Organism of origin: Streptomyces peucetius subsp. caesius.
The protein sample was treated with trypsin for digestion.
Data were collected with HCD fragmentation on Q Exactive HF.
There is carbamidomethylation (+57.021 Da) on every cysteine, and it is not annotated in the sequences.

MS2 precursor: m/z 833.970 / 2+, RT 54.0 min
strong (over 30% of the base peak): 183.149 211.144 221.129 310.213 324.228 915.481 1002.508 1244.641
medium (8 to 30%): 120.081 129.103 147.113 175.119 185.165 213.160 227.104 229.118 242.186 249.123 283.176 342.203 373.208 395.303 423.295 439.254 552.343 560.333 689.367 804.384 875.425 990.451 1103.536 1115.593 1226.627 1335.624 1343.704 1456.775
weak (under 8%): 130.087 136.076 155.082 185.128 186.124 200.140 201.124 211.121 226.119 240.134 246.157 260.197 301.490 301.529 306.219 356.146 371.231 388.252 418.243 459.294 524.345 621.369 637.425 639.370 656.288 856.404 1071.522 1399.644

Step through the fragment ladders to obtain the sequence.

Precursor (2+) at m/z 833.970: neutral mass 1665.925 Da.

Stepping through the y ions from the C-terminus, beginning from water plus a proton (19.018):
y1 147.113: +128.095 = K
y2 260.197: +113.084 = L/I
y3 388.252: +128.055 = Q
y4 459.294: +71.042 = A
y5 560.333: +101.039 = T
y? 915.481: +355.148 = residues left unassigned
y? 1002.508: +87.027 = S
y? 1115.593: +113.085 = L/I
y? 1244.641: +129.048 = E
y? 1343.704: +99.063 = V
y? 1456.775: +113.071 = L/I
What is left from the last y ion to MH+: 210.16 = residues left unassigned

b ions: N-terminus first, starting mass one proton (1.007):
b2 211.144: +210.137 = possibly L/I + P
b3 324.228: +113.084 = L/I
b4 423.295: +99.067 = V
b5 552.343: +129.048 = E

Result: {210.137}LVELS{355.148}TAQLK, incomplete where a mass is shown. Leu and Ile weigh the same, so both are written L.

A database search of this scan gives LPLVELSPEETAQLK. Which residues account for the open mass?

- LP: calculated 210.137, observed 210.137
- PEE: calculated 355.138, observed 355.148
Whole peptide: calculated 1665.919 Da, measured 1665.925.

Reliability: high, 99%
Assignments:
ion	m/z
y1	147.113
y2	260.197
y3	388.252
y4	459.294
y5	560.333
y8	915.481
y9	1002.508
y10	1115.593
y11	1244.641
y12	1343.704
y13	1456.775
b2	211.144
b3	324.228
b4	423.295
b5	552.343
y1-H2O	129.103
y1-NH3	130.087
y2-H2O	242.186
y3-NH3	371.231
y11-H2O	1226.627
b3-H2O	306.219
a2	183.149
a4	395.303
a5	524.345
internal-LV-CO	185.165
internal-LS	201.124
internal-LV	213.160
internal-PE	227.104
internal-VE	229.118
internal-PLV	310.213
internal-LVE	342.203
internal-PEE	356.146
internal-PLVE	439.254
internal-PLVELS	639.370
internal-PEETAQ	656.288